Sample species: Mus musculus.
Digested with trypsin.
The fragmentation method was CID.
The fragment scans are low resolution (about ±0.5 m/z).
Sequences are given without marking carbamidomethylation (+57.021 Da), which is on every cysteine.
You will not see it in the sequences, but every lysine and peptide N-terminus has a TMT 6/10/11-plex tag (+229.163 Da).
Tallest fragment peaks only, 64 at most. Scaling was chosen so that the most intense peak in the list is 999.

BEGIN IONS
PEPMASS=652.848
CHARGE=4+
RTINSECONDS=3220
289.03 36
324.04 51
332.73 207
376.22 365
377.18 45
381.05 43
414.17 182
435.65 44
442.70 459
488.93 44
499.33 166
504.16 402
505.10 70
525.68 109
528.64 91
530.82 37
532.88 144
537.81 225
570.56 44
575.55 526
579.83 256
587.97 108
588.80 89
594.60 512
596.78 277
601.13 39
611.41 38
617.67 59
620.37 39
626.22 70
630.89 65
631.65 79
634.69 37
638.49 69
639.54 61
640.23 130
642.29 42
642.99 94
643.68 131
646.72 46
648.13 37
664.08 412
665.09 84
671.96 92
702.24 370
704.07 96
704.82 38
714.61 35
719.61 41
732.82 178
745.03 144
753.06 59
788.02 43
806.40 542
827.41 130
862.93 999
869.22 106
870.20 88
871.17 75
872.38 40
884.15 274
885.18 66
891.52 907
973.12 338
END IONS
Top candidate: SAQLQHAVQSQGFIGYCQK - 0.99
Mods: only the fixed ones
Molecular formula: C109[13C]8H184N30[15N]2O33S
Share of listed intensity explained: 62%
Cleavages seen: 11 of 18
From protein: Protein transport protein Sec31A (Sec31a, Q3UPL0)
Precursor neutral mass: 2607.363 Da
Fragment assignments:
a(1) 289.03
y(3)++ 332.73
y(1) 376.22
y(1) isotope 377.18
y(4)++ 414.17
y(5)++ 442.70
y(6)++ 499.33
y(2) 504.16
y(2) isotope 505.10
b(8)++ 532.88
b(9)-H2O++ 587.97
b(9)++ 596.78
b(10)++ 640.23
y(3) 664.08
y(3) isotope 665.09
b(11)++ 704.07
b(12)++ 732.82
b(13)++ 806.40
y(4) 827.41
b(14)++ 862.93
y(5) 884.15
y(5) isotope 885.18
b(15)++ 891.52
b(16)++ 973.12